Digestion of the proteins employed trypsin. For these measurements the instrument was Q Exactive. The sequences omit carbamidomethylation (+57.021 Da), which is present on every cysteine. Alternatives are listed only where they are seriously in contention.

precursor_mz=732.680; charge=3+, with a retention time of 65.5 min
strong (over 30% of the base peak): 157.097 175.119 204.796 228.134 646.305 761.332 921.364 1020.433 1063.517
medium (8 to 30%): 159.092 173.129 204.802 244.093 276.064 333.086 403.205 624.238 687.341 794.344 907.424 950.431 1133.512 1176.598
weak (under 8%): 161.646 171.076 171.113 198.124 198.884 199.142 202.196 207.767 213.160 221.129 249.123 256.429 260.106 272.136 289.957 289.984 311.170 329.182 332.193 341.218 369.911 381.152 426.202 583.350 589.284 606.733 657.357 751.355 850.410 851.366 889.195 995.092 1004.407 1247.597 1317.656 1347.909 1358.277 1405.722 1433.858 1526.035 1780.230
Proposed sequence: GVAVDQHDQLLVCDGWNNR
Confidence: 99%
Explained intensity: 64% | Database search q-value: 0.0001 | Residues the ladder does not order: G1-V2, V4-Q9
Peak assignments:
646.305: y5
921.364: y7
1020.433: y8
157.097: b2
1063.517: b10
175.119: y1
761.332: y6
228.134: b3
244.093: internal DQ
1176.598: b11
159.092: imm(W)
403.205: y3
950.431: b9
1133.512: y9
276.064: internal CD
333.086: internal CDG
213.160: internal LV
381.152: internal DQH
589.284: y4
171.113: internal VA
260.106: internal VC
272.136: y2-NH3